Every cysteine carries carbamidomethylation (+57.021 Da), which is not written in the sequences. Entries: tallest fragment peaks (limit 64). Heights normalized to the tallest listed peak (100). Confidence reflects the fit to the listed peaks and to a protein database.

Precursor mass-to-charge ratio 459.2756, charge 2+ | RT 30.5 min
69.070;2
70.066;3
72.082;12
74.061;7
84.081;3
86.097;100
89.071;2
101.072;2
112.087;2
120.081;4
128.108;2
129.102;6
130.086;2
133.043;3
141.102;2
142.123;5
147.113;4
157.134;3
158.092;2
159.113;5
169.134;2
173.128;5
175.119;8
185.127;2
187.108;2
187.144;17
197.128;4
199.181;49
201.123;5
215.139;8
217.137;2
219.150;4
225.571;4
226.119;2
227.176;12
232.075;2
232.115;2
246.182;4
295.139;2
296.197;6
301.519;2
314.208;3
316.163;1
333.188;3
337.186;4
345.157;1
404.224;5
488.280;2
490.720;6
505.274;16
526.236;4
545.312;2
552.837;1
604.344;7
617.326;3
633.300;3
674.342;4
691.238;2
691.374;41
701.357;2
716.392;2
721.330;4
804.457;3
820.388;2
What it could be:
  LLSVTAGTR | 99%
Calculated monoisotopic mass: 916.5342 Da
Bonds covered: 7 of 8
Protein match: nicotinate-nucleotide diphosphorylase (carboxylating) (nadC, A0ABY6ID01)
Position in protein: 137-145
Species: Streptomyces peucetius
Observed mass: 916.537 Da
Residues whose order the peaks leave open: G7-T8
Ions assigned:
imm L/I: 86.097
a2: 199.181
y7: 691.374
y5: 505.274
imm V: 72.082
b2: 227.176
y1: 175.119
y6: 604.344
imm T: 74.061
b3-H2O: 296.197
y4: 404.224
internal LS-CO: 173.128
internal SV-CO: 159.113
internal LS: 201.123
y7-NH3: 674.342
y7-H2O²⁺: 337.186
y3: 333.188
y8: 804.457
b3: 314.208
internal SV: 187.108
imm R-NH3: 112.087
y1-NH3: 158.092
y3-NH3: 316.163

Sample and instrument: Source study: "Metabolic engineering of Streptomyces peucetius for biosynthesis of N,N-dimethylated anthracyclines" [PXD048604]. The biological source of the sample is Streptomyces peucetius subsp. caesius. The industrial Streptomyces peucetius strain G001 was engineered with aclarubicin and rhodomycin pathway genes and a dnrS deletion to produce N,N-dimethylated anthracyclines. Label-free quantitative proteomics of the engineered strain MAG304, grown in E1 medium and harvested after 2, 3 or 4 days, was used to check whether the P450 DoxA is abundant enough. The proteins underwent trypsin digestion. Instrument: Q Exactive HF, HCD.